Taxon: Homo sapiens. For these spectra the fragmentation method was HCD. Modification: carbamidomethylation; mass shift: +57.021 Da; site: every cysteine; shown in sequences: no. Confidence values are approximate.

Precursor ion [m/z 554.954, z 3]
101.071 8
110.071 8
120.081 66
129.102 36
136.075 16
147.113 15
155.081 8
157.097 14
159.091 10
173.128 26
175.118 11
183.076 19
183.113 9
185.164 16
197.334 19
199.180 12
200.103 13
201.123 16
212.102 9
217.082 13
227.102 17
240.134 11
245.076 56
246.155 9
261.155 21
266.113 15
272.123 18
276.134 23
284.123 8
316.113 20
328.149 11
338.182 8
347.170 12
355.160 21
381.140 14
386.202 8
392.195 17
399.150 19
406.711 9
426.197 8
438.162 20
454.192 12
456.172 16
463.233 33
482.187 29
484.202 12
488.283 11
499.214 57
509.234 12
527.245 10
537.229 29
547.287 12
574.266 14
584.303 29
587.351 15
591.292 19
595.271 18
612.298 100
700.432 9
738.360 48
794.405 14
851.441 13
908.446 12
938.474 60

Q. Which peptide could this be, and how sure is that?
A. PETGNIISLFQAMNK
Certainty: 99%

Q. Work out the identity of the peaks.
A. y1 147.113, y2 261.155, y3 392.195, y4 463.233, y5 591.292, y6 738.360, y7 851.441, y8 938.474, b2 227.102, b3 328.149, b5 499.214, b6 612.298, y1-H2O 129.102, y5-NH3 574.266, b5-NH3 482.187, b6-NH3 595.271, b8-H2O 794.405, a6 584.303, internal-IS-CO 173.128, internal-IS-H2O 183.113, internal-QA 200.103, internal-IS 201.123, internal-FQ 276.134, internal-FQA 347.170, internal-TGNI 386.202, immonium Q 101.071, immonium F 120.081

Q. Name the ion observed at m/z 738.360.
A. m/z 738.360 is labelled y6, which refers to the last 6 residues (FQAMNK), charge 1+.